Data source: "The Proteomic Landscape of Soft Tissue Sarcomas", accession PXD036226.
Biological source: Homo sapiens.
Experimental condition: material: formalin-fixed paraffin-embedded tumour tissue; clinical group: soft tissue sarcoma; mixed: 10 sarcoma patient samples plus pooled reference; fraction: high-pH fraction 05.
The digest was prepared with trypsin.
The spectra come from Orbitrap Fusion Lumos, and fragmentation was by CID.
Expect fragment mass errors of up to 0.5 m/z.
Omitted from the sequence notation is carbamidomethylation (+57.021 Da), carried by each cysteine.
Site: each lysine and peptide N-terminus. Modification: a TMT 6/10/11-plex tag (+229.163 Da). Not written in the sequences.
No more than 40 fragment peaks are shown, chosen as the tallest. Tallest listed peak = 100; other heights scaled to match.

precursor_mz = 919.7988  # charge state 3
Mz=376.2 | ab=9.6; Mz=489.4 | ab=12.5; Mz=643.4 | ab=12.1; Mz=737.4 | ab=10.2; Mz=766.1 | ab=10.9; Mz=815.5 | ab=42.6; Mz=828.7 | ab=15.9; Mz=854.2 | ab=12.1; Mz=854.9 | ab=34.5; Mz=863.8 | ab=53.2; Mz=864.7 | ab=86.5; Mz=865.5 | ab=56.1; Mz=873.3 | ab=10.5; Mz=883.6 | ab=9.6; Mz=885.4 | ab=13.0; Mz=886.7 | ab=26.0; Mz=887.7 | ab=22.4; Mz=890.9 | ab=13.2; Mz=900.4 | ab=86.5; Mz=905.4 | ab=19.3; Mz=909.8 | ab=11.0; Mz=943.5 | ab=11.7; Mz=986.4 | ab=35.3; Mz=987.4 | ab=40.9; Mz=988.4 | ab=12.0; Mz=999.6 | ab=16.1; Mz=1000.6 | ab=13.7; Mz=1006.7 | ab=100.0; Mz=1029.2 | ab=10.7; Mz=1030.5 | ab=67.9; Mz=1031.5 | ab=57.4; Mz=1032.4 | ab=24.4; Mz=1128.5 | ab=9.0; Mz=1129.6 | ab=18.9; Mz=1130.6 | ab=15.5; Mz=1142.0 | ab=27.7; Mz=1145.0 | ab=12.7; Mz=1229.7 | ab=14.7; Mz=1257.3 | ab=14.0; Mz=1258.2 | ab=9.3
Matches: {"FN(+0.98)DEHIPDSPFVVPVASLSDDAR": "45%", "something unlisted": "55%"}
Precursor neutral mass: 2756.375 Da
Ion assignments:
1030.5  y10
1129.6  y11
886.7  y17^2
873.3  b5
986.4  b6
643.4  b9^2
864.7  b13^2
1142.0  b19^2
1130.6  y11 13C